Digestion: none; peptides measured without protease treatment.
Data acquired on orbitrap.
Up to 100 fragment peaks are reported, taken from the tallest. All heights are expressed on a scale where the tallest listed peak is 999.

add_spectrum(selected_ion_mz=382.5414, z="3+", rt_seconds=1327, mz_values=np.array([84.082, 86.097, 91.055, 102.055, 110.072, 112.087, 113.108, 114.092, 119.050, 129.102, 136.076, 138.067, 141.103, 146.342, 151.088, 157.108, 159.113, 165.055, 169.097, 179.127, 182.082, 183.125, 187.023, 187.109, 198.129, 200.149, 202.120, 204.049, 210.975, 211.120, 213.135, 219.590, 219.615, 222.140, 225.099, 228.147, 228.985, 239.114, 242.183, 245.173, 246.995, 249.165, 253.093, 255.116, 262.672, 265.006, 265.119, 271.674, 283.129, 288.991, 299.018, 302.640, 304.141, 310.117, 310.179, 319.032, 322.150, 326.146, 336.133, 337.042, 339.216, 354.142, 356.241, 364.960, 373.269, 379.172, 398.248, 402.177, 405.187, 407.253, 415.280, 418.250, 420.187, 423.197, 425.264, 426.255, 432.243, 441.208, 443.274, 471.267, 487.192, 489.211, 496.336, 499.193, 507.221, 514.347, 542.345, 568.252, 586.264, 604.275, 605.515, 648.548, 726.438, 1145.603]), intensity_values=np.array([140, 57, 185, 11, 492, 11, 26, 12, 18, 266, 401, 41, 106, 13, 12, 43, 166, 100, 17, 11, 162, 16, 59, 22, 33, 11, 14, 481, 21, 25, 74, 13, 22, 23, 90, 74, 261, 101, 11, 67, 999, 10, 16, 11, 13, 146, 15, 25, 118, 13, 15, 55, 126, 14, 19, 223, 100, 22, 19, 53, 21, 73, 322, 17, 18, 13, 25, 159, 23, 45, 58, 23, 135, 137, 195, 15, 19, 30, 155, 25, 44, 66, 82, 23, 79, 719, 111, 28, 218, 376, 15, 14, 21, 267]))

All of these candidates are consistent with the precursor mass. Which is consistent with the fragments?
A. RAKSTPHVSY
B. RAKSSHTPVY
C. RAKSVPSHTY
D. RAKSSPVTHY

Best fit: C
Matched b and y ion counts: 5 for A, 5 for B, 13 for C and 7 for D.

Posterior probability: 0.99
Fragment assignments:
ion	m/z
K-NH3 immonium	84.08
H immonium	110.07
R-NH3 immonium	112.09
Y immonium	136.08
y1	182.08
a2	200.15
b2-NH3	211.12
b4-H2O²⁺	213.14
b4²⁺	222.14
b2	228.15
b5-H2O²⁺	262.67
y2-H2O	265.12
b5²⁺	271.67
y2	283.13
y5²⁺	302.64
int(PSH-H2O)	304.14
int(PSH)	322.15
int(SHT)	326.15
b3-NH3	339.22
b3	356.24
y3-H2O	402.18
a4	415.28
y3	420.19
int(PSHT)	423.20
b4-H2O	425.26
b8²⁺	432.24
b4	443.27
y4-H2O	489.21
y4	507.22
a5	514.35
b5	542.35
y5-H2O	586.26
y5	604.28
precursor	1145.60